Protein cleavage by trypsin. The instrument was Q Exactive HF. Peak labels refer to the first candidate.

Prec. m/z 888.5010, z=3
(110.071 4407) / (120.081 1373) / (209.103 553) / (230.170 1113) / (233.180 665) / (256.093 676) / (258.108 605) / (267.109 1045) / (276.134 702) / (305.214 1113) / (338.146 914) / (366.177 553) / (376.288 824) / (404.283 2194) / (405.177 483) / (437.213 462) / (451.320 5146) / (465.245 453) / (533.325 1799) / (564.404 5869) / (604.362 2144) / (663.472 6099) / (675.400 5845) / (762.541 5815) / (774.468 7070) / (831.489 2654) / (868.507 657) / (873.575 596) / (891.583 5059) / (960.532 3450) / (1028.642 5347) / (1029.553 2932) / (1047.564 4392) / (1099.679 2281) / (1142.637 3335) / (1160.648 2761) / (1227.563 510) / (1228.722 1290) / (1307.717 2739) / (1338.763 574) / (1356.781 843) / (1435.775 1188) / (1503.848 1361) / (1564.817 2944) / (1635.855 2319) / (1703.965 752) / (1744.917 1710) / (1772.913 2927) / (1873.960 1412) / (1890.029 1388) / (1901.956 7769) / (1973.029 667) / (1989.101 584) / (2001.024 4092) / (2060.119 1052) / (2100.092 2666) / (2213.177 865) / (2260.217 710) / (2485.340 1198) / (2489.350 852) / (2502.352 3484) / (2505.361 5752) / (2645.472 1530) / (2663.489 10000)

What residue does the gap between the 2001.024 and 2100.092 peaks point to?
They sit 99.068 apart, and that matches valine (V) (residue mass 99.068).

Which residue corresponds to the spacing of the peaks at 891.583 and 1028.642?
The gap is 137.059, which matches histidine (H), residue mass 137.059.

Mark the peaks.
451.320,y1 +K[TMTpro]
564.404,y2 +L
663.472,y3 +V
762.541,y4 +V
891.583,y5 +E
1028.642,y6 +H
1099.679,y7 +A
1228.722,y8 +E
1356.781,y9 +Q
1503.848,y10 +F
1703.965,y12 +SL
1890.029,y14 +GE
1989.101,y15 +V
2060.119,y16 +A
2260.217,y18 +EA
404.283,b1 +[TMTpro]-V
533.325,b2 +E
604.362,b3 +A
675.400,b4 +A
774.468,b5 +V
831.489,b6 +G
960.532,b7 +E
1047.564,b8 +S
1160.648,b9 +L
1307.717,b10 +F
1435.775,b11 +Q
1564.817,b12 +E
1635.855,b13 +A
1772.913,b14 +H
1901.956,b15 +E
2001.024,b16 +V
2100.092,b17 +V
2213.177,b18 +L
873.575,y5-H2O
1338.763,y9-H2O
1029.553,b8-H2O
1142.637,b9-H2O
376.288,a1
1744.917,a14
1873.960,a15
1973.029,a16
2663.489,prec
209.103,int. AH
258.108,int. QE
267.109,int. HE
276.134,int. FQ
338.146,int. EAH
366.177,int. HEV
405.177,int. FQE
437.213,int. AHEV
465.245,int. HEVV
110.071,imm(H)
120.081,imm(F)
305.214,tag ion

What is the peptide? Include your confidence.
[TMTpro]-VEAAVGESLFQEAHEVVLK[TMTpro], probability 99%

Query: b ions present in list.
b1, b2, b3, b4, b5, b6, b7, b8, b9, b10, b11, b12, b13, b14, b15, b16, b17 and b18.